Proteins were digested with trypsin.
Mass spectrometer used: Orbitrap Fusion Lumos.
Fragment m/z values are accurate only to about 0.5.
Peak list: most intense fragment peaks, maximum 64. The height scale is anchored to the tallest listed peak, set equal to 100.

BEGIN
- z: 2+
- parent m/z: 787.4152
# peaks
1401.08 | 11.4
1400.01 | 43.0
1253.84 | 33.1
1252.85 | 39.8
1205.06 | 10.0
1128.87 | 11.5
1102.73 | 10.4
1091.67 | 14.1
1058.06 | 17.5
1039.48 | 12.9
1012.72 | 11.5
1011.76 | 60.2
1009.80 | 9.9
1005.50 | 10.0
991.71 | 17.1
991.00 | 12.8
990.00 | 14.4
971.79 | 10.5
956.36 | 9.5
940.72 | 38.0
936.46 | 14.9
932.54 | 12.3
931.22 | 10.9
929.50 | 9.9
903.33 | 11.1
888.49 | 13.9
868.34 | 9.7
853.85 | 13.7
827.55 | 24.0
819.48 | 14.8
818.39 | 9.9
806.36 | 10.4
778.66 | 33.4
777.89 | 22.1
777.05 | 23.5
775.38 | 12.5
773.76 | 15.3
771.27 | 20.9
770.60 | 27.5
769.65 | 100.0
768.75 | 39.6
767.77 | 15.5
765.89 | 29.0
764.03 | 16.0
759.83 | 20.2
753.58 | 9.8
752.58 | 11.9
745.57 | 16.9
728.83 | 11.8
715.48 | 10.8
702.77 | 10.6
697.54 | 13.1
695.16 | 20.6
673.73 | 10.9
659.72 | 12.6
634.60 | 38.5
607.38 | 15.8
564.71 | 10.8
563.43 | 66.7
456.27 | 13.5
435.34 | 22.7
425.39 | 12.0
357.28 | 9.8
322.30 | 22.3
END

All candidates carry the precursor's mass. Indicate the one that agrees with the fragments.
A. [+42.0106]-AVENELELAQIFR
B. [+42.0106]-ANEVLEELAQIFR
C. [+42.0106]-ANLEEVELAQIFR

Option B, [+42.0106]-ANEVLEELAQIFR.

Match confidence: almost certain, 99%
Ion assignments:
- 563.43: y4
- 1011.76: b9
- 1400.01: b12
- 1252.85: b11
- 634.60: y5
- 940.72: b8
- 778.66: prec-H2O^2
- 1253.84: b11 M+1
- 827.55: b7
- 435.34: y3
- 322.30: y2
- 456.27: b4
- 1012.72: b9 M+1
- 1401.08: b12 M+1
- 357.28: b3